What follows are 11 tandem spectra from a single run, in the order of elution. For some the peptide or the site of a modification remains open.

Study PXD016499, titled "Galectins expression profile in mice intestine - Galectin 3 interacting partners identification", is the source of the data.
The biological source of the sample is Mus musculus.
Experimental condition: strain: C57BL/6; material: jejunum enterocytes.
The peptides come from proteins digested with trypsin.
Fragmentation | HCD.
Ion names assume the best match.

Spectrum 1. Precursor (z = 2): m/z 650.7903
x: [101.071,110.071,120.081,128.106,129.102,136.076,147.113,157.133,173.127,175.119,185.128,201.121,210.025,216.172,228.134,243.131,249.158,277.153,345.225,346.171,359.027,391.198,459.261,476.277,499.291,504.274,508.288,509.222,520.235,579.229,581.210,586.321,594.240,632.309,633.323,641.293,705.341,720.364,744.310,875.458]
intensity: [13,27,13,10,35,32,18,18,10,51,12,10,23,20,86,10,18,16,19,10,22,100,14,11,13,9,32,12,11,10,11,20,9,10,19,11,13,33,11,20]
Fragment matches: 175.119 y1; 345.225 y3; 508.288 y4; 720.364 y6; 185.128 b2; 581.210 b5; 157.133 a2; 101.071 immonium Q; 136.076 immonium Y
First choice: LAQEDPDYGLR with an aluminium ion in place of three protons (+23.958 Da); the site is not settled (90%)

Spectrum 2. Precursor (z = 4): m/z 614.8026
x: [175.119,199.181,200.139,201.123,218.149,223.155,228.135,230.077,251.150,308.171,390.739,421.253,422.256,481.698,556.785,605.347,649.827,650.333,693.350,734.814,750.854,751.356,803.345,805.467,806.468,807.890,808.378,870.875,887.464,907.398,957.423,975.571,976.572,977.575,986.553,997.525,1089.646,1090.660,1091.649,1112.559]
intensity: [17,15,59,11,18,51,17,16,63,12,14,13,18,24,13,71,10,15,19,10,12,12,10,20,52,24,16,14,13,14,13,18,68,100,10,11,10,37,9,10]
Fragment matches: 218.149 y2; 390.739 y7++; 228.135 b2; 803.345 b14++; 907.398 b16++; 201.123 y2-NH3; 200.139 a2
First choice: NIDNPAIADIYTEHAHQVVVAK plus a calcium ion in place of two protons (+37.947 Da), site not determined (40%)

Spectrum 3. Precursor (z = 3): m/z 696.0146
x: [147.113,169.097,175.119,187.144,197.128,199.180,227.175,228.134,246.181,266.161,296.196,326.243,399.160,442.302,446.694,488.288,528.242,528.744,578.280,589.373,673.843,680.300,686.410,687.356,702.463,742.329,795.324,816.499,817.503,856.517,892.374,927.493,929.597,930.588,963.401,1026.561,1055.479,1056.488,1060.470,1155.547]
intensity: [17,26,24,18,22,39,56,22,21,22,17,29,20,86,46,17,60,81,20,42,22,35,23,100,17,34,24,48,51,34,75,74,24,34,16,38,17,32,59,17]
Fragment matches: 175.119 y1; 680.300 y6; 795.324 y7; 892.374 y8; 446.694 y8++; 1060.470 y10; 228.134 b2; 488.288 b4; 927.493 b9; 1026.561 b10
First choice: (ac)-KGFIGPGIDVPAPDMSTGER (35%)

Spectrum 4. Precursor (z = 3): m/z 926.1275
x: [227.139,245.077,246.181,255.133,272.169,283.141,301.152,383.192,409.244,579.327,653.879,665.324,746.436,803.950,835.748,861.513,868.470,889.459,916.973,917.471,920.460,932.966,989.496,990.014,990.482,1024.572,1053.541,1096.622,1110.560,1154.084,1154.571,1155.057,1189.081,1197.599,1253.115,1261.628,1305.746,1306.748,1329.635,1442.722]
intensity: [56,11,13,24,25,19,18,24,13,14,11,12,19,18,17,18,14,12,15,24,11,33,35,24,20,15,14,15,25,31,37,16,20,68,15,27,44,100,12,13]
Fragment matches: 579.327 y4; 889.459 y14++; 932.966 y15++; 989.496 y16++; 1053.541 y17++; 1110.560 y18++; 1154.084 y19++; 1197.599 y20++; 1261.628 y21++; 255.133 b2; 383.192 b3; 1189.081 y20-NH3++; 1253.115 y21-NH3++; 1154.571 b20-H2O++; 1155.057 b20-NH3++; 227.139 a2; 920.460 prec-NH3+++; 245.077 internal ED
First choice: (+26)-DLQSSNQLSNHISSLFREDQIYR (35%)

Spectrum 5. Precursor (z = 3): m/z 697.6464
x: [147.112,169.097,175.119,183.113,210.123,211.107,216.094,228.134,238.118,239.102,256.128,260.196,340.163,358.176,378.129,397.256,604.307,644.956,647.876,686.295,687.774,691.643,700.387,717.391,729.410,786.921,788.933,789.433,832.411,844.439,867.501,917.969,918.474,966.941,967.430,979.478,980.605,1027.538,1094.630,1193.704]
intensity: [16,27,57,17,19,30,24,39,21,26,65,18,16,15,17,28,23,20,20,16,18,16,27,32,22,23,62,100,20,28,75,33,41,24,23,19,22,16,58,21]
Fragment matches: nothing assigned
First choice: no reliable match

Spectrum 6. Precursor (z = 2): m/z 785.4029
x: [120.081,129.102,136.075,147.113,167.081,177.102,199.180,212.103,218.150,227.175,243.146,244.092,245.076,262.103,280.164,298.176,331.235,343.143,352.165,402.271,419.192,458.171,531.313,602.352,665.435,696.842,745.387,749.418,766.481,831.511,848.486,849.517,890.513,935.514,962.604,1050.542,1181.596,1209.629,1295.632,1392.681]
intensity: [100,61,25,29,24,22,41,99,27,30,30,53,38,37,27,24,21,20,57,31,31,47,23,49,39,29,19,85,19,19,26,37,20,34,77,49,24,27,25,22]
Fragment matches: 262.103 y2; 352.165 b3; 890.513 b8; 1209.629 b11; 244.092 y2-H2O; 245.076 y2-NH3; 177.102 a2; 280.164 internal PTV-H2O; 298.176 internal PTV; 419.192 internal VFGD; 120.081 immonium F
First choice: GFFIKPTVFGDVQD (80%)

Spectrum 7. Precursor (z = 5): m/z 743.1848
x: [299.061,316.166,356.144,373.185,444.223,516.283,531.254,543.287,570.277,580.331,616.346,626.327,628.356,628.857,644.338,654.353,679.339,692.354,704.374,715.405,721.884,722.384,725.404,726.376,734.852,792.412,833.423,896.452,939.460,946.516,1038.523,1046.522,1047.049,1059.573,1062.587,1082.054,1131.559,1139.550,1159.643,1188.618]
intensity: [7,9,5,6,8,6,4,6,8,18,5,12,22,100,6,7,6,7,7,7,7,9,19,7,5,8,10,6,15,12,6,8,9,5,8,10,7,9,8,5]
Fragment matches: nothing assigned
First choice: no peptide assigned

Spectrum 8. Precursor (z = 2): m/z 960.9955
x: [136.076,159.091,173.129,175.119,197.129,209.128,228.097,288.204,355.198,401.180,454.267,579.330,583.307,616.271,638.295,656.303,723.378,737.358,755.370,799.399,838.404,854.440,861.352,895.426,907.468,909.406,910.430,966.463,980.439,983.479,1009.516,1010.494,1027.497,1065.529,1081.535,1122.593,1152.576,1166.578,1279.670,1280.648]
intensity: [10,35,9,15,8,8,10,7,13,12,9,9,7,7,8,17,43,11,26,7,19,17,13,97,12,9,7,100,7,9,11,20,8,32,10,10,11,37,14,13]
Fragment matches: 1010.494 y9; 1081.535 y10; 1152.576 y11; 1280.648 y12; 895.426 y8-H2O; 209.128 b2-H2O
First choice: (+26)-ISFPAVQAAPSFSNSFPK (35%); GLRNSRATAGDIAHYYR (5%)

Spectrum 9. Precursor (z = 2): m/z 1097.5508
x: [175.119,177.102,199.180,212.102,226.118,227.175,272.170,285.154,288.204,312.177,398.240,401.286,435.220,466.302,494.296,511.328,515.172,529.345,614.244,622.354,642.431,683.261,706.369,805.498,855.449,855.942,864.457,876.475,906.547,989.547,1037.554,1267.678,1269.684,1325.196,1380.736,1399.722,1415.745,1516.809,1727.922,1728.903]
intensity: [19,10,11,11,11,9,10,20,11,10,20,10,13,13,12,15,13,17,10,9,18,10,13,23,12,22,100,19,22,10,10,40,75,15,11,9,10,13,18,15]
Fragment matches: 175.119 y1; 288.204 y2; 401.286 y3; 529.345 y4; 642.431 y5; 805.498 y6; 906.547 y7; 1415.745 y11; 1516.809 y12; 1727.922 y14; 864.457 y14++; 855.449 y14-H2O++; 855.942 y14-NH3++; 177.102 a2; 199.180 internal LL-CO; 212.102 internal PN; 227.175 internal LL
First choice: GFFDPNTH(ox)ENLTYLQLLR (70%)

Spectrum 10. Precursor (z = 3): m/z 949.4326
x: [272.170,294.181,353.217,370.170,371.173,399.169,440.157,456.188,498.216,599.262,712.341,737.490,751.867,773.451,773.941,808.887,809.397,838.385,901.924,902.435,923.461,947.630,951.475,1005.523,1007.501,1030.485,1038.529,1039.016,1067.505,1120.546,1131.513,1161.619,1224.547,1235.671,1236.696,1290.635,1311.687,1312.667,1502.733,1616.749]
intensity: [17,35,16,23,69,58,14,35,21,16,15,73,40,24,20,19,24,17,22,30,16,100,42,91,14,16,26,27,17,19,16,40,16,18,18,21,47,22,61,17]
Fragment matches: 294.181 y2; 1005.523 y8; 1120.546 y9; 1290.635 y11; 1502.733 y13; 751.867 y13++; 1616.749 y14; 808.887 y14++; 901.924 y15++; 1030.485 y18++; 1131.513 y20++; 1224.547 y22++; 399.169 b4; 456.188 b5; 371.173 a4; 498.216 internal PDGID; 712.341 internal PKELED
First choice: C(pyrocam)VGVGESDGSIWNPDGIDPKELEDFK (35%)

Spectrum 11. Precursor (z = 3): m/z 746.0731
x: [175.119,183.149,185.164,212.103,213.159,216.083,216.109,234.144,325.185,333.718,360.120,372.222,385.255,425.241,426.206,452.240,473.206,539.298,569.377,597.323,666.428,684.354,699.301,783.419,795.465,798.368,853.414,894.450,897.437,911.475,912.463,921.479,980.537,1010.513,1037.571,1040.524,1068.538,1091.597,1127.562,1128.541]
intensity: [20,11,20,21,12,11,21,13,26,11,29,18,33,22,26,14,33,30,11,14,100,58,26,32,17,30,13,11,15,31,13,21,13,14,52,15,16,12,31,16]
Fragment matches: 175.119 y1; 385.255 y3; 569.377 y5; 666.428 y6; 333.718 y6++; 795.465 y7; 1037.571 y10; 539.298 b4; 921.479 b8-H2O; 1068.538 b9-H2O
First choice: (ac)-VFHLPTTTFIGGQEPALPLR (35%)